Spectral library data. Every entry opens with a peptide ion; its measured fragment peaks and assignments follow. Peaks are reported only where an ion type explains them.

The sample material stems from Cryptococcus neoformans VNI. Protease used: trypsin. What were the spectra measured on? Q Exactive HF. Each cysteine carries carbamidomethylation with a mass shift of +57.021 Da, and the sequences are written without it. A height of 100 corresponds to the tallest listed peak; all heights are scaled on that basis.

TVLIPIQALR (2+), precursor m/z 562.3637
70.066/5 Imm-P,72.081/9 Imm-V,74.061/3 a1,86.097/33 Imm-L/I,101.071/3 Imm-Q
157.133/2 internal-AL-CO,173.128/64 a2,175.119/3 y1,183.149/2 internal-IP-CO,185.128/1 internal-AL
199.180/16 internal-LI-CO,201.123/86 b2,211.144/2 internal-IP,213.160/2 internal-VL,227.175/7 internal-LI
296.196/2 b3-H2O,314.207/100 b3,349.221/18 y6^2+,399.296/9 a4,405.764/3 y7^2+
427.291/11 b4,487.297/3 y4,697.434/86 y6,810.519/6 y7,923.601/5 y8
Est. probability: 0.99

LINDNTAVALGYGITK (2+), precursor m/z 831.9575
72.081/28 Imm-V,86.097/100 Imm-L/I,129.102/17 y1-H2O,136.076/15 Imm-Y,147.112/22 y1
199.180/65 a2,215.138/8 internal-IT,227.175/42 b2,230.077/10 internal-ND,248.160/14 y2
341.218/16 b3,343.161/33 internal-IND,361.245/8 y3,418.264/12 y4,456.245/9 b4
638.349/17 y6,751.431/15 y7,822.470/9 y8
Est. probability: 0.99

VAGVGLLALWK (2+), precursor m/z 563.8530
72.081/100 Imm-V,84.081/2 Imm-K-NH3,86.097/42 Imm-L/I,129.102/30 y1-H2O,143.118/60 a2
147.113/9 y1,157.097/9 internal-GV,159.092/3 Imm-W,171.113/69 b2,228.134/43 b3
285.156/2 internal-AGVG,299.207/33 a4,327.203/9 b4,333.192/8 y2,355.234/4 internal-GLLA
446.274/7 y3,517.311/6 y4,630.395/10 y5,743.478/3 y6,800.502/20 y7
956.589/6 y9
Est. probability: 0.99